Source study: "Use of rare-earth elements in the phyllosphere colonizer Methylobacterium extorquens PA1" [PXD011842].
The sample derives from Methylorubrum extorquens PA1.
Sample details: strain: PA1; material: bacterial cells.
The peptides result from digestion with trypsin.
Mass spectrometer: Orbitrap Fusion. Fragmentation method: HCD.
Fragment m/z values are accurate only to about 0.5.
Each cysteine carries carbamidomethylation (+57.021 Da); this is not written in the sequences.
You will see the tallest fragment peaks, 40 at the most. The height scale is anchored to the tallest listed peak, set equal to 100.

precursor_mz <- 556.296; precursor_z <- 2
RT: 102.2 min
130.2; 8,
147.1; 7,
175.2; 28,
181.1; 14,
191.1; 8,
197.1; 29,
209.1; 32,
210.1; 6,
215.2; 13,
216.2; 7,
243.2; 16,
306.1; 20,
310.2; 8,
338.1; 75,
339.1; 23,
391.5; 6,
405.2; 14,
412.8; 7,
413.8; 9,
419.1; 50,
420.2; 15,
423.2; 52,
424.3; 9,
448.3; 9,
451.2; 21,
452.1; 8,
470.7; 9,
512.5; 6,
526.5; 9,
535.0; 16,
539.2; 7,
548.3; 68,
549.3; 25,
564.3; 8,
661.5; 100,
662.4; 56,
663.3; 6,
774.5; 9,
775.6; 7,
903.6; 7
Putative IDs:
- [Gln->pyro-Glu]-QPEILELMR 99%
Mods: cyclisation to pyroglutamate on the N-terminus; Formula: C49H82N12O15S; Theoretical neutral mass: 1110.5743 Da; Backbone bonds with an ion: 7 of 8; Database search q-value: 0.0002; Measured neutral mass: 1110.577 Da
Matched peaks:
175.2  y1
181.1  a2
191.1  b2-H2O
209.1  b2
306.1  y2
310.2  a3
338.1  b3
419.1  y3
420.2  y3 isotope
451.2  b4
452.1  b4 isotope
548.3  y4
549.3  y4 isotope
564.3  b5
661.5  y5
662.4  y5 isotope
774.5  y6
903.6  y7